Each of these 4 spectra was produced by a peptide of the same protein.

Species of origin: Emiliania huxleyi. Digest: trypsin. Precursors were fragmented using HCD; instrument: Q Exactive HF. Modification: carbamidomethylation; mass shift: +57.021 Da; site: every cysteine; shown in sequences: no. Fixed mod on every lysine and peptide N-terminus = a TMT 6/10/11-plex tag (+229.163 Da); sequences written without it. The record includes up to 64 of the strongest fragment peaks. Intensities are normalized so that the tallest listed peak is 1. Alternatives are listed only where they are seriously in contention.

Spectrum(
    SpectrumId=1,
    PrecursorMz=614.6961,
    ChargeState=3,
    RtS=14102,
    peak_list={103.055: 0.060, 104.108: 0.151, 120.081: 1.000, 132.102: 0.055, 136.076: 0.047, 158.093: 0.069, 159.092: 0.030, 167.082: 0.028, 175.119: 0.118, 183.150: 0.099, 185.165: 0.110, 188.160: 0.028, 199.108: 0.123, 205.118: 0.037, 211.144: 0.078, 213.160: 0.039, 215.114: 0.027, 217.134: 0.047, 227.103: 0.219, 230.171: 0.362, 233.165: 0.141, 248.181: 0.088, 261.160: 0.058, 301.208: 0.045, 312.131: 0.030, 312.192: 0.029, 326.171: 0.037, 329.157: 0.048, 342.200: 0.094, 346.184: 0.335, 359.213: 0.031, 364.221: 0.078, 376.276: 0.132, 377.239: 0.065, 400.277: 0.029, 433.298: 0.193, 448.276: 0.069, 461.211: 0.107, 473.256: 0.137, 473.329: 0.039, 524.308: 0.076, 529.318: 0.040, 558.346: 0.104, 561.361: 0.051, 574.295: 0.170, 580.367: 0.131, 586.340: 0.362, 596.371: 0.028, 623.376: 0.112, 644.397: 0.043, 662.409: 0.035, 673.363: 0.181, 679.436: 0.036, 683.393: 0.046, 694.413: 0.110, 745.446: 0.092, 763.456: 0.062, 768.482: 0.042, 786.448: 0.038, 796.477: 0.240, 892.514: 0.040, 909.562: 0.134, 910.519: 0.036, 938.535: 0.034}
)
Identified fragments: 175.119: y1; 346.184: y3; 461.211: y4; 574.295: y5; 673.363: y6; 786.448: y7; 359.213: b1; 473.256: b2; 586.340: b3; 683.393: b4; 796.477: b5; 909.562: b6; 158.093: y1-NH3; 215.114: y2-NH3; 329.157: y3-NH3; 558.346: a3; 768.482: a5; 183.150: LP-CO internal; 185.165: IV-CO internal; 211.144: LP internal; 213.160: IV internal; 233.165: LF-CO internal; 261.160: LF internal; 120.081: F immonium; 230.171: whole tag
Match: ENLPLLFIVIDNGR
Assignment confidence: confident
Also possible: none

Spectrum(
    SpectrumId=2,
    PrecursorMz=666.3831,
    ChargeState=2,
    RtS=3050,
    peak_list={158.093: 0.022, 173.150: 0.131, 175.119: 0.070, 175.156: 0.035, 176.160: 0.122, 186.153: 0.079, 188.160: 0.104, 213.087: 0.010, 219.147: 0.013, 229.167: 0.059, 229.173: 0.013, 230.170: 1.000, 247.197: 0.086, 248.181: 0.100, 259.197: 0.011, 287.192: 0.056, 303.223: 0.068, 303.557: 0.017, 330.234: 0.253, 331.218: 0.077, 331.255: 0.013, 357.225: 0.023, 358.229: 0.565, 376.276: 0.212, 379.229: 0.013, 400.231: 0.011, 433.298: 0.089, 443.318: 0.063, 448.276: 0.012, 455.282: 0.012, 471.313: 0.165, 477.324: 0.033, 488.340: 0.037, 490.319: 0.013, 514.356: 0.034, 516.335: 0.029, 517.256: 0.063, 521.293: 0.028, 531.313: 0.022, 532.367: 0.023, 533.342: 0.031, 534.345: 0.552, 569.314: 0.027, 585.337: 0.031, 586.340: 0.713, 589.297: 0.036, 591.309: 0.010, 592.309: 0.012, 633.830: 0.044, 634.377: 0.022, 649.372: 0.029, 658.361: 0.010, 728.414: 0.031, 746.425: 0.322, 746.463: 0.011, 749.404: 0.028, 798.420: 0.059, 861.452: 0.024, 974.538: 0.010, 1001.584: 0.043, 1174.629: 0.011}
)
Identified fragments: 376.276: y1; 477.324: y2; 534.345: y3; 649.372: y4; 746.425: y5; 861.452: y6; 974.538: y7; 358.229: b1; 471.313: b2; 586.340: b3; 798.420: b5; 516.335: y3-H2O; 728.414: y5-H2O; 569.314: b3-NH3; 330.234: a1; 443.318: a2; 213.087: DP internal; 230.170: whole tag
Match: QLDPDGTK
Assignment confidence: confident
Also possible: none

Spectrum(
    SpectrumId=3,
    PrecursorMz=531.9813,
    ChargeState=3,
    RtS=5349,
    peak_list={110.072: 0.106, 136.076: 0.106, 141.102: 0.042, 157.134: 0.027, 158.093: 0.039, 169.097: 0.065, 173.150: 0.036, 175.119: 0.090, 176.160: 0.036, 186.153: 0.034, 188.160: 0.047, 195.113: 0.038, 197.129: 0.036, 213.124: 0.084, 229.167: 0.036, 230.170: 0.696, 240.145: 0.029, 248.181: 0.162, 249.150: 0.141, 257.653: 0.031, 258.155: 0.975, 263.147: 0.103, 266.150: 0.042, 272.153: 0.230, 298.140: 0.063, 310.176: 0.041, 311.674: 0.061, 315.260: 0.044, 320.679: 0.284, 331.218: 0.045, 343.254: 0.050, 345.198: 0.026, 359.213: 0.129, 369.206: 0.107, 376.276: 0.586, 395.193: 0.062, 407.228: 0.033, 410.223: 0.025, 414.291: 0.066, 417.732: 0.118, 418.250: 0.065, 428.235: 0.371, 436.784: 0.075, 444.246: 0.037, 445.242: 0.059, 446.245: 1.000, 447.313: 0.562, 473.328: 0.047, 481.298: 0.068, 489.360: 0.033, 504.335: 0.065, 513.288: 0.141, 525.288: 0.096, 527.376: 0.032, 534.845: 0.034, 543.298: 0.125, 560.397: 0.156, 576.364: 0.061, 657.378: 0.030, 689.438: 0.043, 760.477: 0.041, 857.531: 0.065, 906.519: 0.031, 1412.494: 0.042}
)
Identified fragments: 376.276: y1; 447.313: y2; 560.397: y3; 689.438: y4; 760.477: y5; 857.531: y6; 359.213: b1; 446.245: b2; 543.298: b3; 428.235: b2-H2O; 525.288: b3-H2O; 331.218: a1; 418.250: a2; 266.150: PPA internal; 298.140: PAE internal; 395.193: PPAE internal; 230.170: whole tag
Match: ESPPPPAELAK
Assignment confidence: confident
Also possible: none

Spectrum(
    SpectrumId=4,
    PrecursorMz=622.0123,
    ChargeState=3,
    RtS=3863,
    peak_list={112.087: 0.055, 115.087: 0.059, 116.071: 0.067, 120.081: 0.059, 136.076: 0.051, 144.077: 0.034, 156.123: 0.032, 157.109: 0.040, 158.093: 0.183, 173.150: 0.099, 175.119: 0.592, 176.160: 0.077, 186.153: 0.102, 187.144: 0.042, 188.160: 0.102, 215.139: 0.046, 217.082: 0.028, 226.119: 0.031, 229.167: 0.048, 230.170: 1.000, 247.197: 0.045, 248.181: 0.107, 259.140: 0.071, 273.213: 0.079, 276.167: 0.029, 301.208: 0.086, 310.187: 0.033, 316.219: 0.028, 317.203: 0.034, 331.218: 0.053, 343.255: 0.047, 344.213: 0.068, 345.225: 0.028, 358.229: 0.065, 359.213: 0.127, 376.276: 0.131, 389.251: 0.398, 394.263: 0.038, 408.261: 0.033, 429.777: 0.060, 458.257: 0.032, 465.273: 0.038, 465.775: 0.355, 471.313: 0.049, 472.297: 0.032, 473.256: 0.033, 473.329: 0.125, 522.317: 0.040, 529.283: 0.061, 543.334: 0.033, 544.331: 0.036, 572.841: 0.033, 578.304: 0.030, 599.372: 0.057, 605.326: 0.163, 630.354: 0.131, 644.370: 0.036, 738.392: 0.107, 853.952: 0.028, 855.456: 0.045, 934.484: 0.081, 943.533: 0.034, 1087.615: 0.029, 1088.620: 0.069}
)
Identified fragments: 175.119: y1; 276.167: y2; 389.251: y3; 605.326: y5; 934.484: y8; 344.213: b1; 458.257: b2; 408.261: b3^2; 465.775: b4^2; 522.317: b5^2; 572.841: b6^2; 630.354: b7^2; 738.392: b9^2; 157.109: y1-H2O; 158.093: y1-NH3; 259.140: y2-NH3; 316.219: a1; 112.087: R-NH3 immonium; 230.170: whole tag
Match: NNKDLTDTDLTR
Assignment confidence: confident
Also possible: none

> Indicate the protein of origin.
Pyruvate dehydrogenase E1, alpha subunit (EHUX00137_LOCUS46395, R1B9S2).

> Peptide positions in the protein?
NNKDLTDTDLTR (54-65), QLDPDGTK (232-239), ENLPLLFIVIDNGR (269-282), ESPPPPAELAK (407-417).

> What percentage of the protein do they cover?
They cover 45 of 801 residues (6%).